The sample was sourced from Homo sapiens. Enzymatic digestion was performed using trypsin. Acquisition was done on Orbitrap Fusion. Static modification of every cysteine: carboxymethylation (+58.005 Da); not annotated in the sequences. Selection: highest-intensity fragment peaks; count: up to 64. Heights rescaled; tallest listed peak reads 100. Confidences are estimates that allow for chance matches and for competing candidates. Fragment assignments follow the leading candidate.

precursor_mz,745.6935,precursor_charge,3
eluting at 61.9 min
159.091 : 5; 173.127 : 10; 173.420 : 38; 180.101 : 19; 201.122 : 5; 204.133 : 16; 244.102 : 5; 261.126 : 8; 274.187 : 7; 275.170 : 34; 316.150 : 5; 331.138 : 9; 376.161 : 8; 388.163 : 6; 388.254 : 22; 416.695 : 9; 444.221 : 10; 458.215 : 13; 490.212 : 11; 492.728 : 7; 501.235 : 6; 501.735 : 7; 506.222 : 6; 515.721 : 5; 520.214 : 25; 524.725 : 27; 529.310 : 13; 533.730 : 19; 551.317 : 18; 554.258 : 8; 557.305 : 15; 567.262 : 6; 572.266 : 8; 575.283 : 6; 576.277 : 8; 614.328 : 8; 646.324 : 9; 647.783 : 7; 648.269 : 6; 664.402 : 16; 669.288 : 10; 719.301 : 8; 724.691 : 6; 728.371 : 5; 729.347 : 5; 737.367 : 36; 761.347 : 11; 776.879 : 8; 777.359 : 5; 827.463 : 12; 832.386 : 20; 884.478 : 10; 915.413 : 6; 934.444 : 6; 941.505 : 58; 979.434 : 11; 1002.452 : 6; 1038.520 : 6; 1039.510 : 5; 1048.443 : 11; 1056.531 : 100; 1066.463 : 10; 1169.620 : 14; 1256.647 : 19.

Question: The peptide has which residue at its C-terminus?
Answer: K, lysine.

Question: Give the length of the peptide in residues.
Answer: Residues: 21.

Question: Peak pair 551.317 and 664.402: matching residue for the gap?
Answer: The match is leucine or isoleucine (L/I): gap 113.085, residue mass 113.084.

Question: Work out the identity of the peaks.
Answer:
mz,ion
173.13,int SL-CO
201.12,int SL
204.13,y2
261.13,b2
275.17,y3
316.15,int SLD
388.25,y4
416.70,b8 2+
490.21,b9 2+
524.73,b10-H2O 2+
533.73,b10 2+
551.32,y5
575.28,b5
646.32,b6
647.78,b12 2+
664.40,y6
729.35,y14-NH3 2+
761.35,b7
827.46,y7
832.39,b8
884.48,y8
915.41,b17-H2O 2+
941.51,y9
1002.45,b10-CH4SO
1038.52,y10-H2O
1039.51,y10-NH3
1048.44,b10-H2O
1056.53,y10
1169.62,y11
1256.65,y12

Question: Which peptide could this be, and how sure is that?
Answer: IM(+15.99)KGEADAM(+15.99)SLDGGYLYIAGK
Est. probability: 99%
Other candidates: none

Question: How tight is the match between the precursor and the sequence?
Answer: The computed m/z is 745.6939; the error is therefore -0.6 ppm.